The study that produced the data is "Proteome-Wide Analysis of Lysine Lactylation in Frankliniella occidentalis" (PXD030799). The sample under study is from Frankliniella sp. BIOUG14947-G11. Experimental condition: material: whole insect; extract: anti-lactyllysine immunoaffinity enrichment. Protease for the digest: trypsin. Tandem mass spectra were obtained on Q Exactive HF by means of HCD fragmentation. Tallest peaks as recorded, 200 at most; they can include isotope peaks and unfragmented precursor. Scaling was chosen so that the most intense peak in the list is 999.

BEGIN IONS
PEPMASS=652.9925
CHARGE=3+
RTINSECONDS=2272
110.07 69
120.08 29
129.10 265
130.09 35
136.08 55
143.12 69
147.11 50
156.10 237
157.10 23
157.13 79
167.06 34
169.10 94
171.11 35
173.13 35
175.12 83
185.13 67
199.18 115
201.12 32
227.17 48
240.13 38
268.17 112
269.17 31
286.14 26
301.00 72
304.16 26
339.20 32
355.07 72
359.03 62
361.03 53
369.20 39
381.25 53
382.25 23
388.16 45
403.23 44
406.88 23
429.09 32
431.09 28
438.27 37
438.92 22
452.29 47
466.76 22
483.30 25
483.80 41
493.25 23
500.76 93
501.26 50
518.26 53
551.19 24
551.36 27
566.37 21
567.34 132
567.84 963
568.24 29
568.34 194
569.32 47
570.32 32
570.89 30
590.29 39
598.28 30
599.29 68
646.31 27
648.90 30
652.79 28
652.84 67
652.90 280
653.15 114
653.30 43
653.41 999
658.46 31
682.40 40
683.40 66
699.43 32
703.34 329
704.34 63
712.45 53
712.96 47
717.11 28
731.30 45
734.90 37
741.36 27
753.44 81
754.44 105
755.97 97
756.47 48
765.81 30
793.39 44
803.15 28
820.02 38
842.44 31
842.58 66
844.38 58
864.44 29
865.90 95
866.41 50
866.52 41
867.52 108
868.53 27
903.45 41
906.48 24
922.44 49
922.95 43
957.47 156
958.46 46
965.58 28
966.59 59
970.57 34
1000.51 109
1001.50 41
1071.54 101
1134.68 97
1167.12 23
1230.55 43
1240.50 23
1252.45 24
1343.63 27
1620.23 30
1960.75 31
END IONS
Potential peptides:
#1 ILYSHLDDPK[+72.0211]GQDVER: 90%
Mods: lactylation on K10
Formula: C85H133N23O30
Precursor error: -1.6 ppm
Intensity explained: 21%
Source protein: Aconitate hydratase, mitochondrial (LOC113212980, A0A6J1T3X7)
Location: 73-88
Fragment ions: [(110.07, "immonium H"), (136.08, "immonium Y"), (175.12, "y1"), (199.18, "a2"), (227.17, "b2"), (304.16, "y2"), (388.16, "int. YSH"), (403.23, "y3"), (500.76, "y8^2+"), (501.26, "y8^2+ iso1"), (518.26, "y4"), (598.28, "int. PK[+72.0211]GQD"), (646.31, "y5"), (703.34, "y6"), (704.34, "y6 iso1"), (842.44, "b7"), (865.90, "y14^2+"), (866.41, "y14^2+ iso1"), (903.45, "y7"), (922.44, "y15^2+"), (957.47, "b8"), (958.46, "b8 iso1"), (1000.51, "y8"), (1001.50, "y8 iso1"), (1230.55, "y10"), (1343.63, "y11")]